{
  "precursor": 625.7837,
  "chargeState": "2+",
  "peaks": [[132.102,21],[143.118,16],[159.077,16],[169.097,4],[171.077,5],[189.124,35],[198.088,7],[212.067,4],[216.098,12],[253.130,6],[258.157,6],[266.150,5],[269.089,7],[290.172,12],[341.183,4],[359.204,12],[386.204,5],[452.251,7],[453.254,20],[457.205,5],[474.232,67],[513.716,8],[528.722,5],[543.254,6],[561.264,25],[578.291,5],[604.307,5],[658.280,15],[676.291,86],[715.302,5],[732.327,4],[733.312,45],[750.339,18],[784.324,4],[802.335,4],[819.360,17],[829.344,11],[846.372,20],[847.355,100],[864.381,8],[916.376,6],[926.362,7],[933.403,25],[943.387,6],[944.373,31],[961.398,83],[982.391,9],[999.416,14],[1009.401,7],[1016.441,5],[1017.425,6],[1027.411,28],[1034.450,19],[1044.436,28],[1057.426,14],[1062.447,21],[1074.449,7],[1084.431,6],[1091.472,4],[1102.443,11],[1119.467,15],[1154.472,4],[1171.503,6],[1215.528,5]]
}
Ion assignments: y(1) at 132.10, internal TG at 159.08, y(2) at 189.12, internal NT-18 at 198.09, internal NT at 216.10, b(2) at 258.16, y(3) at 290.17, b(3) at 359.20, y(4)-18 at 386.20, b(4)-17 at 457.21, b(4) at 474.23, b(5)-18 at 543.25, b(5) at 561.26, b(6)-18 at 658.28, b(6) at 676.29, b(7)-18 at 715.30, b(7) at 733.31, a(8) at 819.36, b(8)-18 at 829.34, b(8) at 847.36, a(9) at 933.40, b(9)-18 at 943.39, b(9)-17 at 944.37, b(9) at 961.40, a(10) at 1034.45, b(10)-18 at 1044.44, b(10) at 1062.45, a(11) at 1091.47, b(11)-17 at 1102.44, b(11) at 1119.47
Interpretation: RTTDSDGNNTGL - 0.99
Modified residues: none
Chemical formula: C47H79N17O23
Calculated mass: 1249.5535 Da
Precursor mass error: -0.5 ppm
Share of listed intensity explained: 73%
Bond coverage: 10 of 11
Order not shown by the fragments: R1-T2

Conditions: Organism: Caenorhabditis elegans. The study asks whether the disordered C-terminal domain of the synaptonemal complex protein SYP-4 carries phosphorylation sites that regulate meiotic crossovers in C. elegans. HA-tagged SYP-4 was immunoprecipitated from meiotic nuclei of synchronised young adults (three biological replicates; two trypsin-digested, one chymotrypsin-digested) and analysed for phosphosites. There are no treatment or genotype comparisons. Recorded for this sample: strain: syp-4::ha(ie29); gfp::cosa-1(meIs8); genotype: HA-tagged SYP-4, GFP-tagged COSA-1; material: meiotic nuclei from germline; time: young adult (48 hours after L1); medium: peptone-enriched nematode growth medium with E. coli OP50; treatment: bait: anti-HA antibody (SYP-4::HA); extract: anti-HA immunoprecipitation, in-gel digestion. Enzyme used for proteolysis: chymotrypsin.